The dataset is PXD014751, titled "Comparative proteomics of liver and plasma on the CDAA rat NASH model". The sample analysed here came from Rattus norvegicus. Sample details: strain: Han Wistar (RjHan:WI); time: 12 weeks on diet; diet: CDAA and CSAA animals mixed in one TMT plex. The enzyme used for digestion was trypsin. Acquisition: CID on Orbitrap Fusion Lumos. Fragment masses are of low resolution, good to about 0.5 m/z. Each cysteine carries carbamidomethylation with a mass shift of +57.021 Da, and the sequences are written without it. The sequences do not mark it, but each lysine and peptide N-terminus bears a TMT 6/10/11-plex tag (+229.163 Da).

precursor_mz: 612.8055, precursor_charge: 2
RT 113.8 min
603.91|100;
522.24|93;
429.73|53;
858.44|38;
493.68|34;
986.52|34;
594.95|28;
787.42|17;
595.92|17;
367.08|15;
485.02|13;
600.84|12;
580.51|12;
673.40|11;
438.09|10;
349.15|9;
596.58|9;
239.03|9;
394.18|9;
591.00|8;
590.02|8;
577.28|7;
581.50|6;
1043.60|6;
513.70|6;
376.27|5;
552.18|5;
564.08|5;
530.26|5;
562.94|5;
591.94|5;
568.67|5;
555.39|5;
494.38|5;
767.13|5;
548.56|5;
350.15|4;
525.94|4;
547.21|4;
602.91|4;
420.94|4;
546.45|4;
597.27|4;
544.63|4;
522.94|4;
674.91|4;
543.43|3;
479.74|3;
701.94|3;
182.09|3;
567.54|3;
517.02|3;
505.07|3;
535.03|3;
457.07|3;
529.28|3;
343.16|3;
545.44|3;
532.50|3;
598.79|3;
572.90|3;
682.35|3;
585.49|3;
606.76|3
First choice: LDSQNAQGY
How sure: almost certain
Alternative assignments: -
Modified residues: only the fixed ones | Error: -1.7 ppm | Share of listed intensity explained: 37% | Backbone bonds with an ion: 6 of 8 | Protein match: Twinfilin-1 (Twf1, Q5RJR2) | Order not fixed by the main ion series: D2-Q4
Assigned peaks:
- 182.09: y1
- 239.03: y2
- 343.16: b1
- 349.15: y3-H2O
- 367.08: y3
- 438.09: y4
- 552.18: y5
- 603.91: p-H2O++
- 673.40: b4
- 787.42: b5
- 858.44: b6
- 986.52: b7
- 1043.60: b8